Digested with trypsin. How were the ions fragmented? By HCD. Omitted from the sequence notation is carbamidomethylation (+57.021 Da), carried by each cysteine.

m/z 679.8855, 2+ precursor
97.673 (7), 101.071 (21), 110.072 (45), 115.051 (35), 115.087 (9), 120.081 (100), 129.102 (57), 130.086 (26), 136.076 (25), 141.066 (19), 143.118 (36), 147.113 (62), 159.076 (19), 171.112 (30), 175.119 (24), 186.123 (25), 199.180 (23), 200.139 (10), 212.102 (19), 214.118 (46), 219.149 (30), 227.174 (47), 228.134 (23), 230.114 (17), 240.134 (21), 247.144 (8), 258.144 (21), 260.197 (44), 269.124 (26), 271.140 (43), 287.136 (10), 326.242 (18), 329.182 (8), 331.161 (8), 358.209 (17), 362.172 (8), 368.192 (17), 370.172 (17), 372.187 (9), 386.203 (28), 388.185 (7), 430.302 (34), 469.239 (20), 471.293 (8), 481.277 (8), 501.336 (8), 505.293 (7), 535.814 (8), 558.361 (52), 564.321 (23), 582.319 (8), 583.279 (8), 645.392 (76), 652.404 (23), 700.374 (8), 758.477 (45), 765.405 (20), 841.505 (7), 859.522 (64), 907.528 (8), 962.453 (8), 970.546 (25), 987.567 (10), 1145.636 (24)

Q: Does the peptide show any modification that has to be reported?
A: Yes, modified as follows: carbamylation on the N-terminus.

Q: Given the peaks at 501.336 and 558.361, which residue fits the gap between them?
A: Gap 57.025: glycine (G), residue mass 57.021.

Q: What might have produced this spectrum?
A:
#1 [Carbamyl]-AVGTQTLSGAGLLK (99%)

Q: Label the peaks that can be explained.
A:
- y(7), 645.392
- y(9), 859.522
- y(1), 147.113
- y(1)-18, 129.102
- y(6), 558.361
- int. LL, 227.174
- b(2), 214.118
- y(8), 758.477
- y(2), 260.197
- b(3), 271.140
- int. GL-28, 143.118
- b(1), 115.051
- y(4), 430.302
- int. GL, 171.112
- int. VGTQ, 386.203
- int. GTQ-18, 269.124
- y(1)-17, 130.086
- y(10)-17, 970.546
- a(2), 186.123
- y(12)-18^2+, 564.321
- int. LL-28, 199.180
- Imm-Q, 101.071
- int. VGT-18, 240.134
- int. VGT, 258.144
- int. GT, 159.076
- int. GT-18, 141.066
- int. TQ-18, 212.102
- int. TQ, 230.114
- int. GTQ, 287.136
- b(4), 372.187
- y(5), 501.336
- b(6)-18, 583.279
- y(11)-18^2+, 535.814
- int. TQT, 331.161
- int. LSGA, 329.182
- int. GTQT, 388.185
- y(9)-18, 841.505

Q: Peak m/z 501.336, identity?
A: That peak, m/z 501.336, is y(5): the last 5 residues (AGLLK), charge 1+.

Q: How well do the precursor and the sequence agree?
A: The error is -0.1 ppm, given a calculated m/z of 679.8855.

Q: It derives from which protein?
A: Sorting nexin-1 (SNX1, Q13596), residues 273 to 286.

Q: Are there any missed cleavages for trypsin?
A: Missed cleavages: none.